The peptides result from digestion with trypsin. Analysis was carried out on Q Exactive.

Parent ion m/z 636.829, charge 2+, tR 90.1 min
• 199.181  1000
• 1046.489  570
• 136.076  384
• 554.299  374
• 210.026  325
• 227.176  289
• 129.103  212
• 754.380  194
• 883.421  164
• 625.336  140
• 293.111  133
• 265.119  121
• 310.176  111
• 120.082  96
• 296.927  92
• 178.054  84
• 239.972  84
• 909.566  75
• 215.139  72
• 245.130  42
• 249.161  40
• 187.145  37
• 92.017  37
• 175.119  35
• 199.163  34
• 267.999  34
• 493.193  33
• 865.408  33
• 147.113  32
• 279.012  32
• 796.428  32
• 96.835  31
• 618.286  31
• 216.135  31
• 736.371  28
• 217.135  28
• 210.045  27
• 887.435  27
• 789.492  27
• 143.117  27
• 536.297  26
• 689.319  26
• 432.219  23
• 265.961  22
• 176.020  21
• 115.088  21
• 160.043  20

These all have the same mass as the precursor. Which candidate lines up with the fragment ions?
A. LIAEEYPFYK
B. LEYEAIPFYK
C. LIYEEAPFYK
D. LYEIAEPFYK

C: LIYEEAPFYK. Count of matched b and y ions: 5 for A, 3 for B, 8 for C and 4 for D.

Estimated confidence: firm, 99%
Fragment assignments: 120.082 is Imm-F | 129.103 is y1-H2O | 136.076 is Imm-Y | 147.113 is y1 | 199.181 is a2 | 217.135 is int. PF-CO | 227.176 is b2 | 245.130 is int. PF | 265.119 is int. YE-CO | 293.111 is int. YE | 310.176 is y2 | 493.193 is int. YEEA | 554.299 is y4 | 625.336 is y5 | 736.371 is y6-H2O | 754.380 is y6 | 865.408 is y7-H2O | 883.421 is y7 | 1046.489 is y8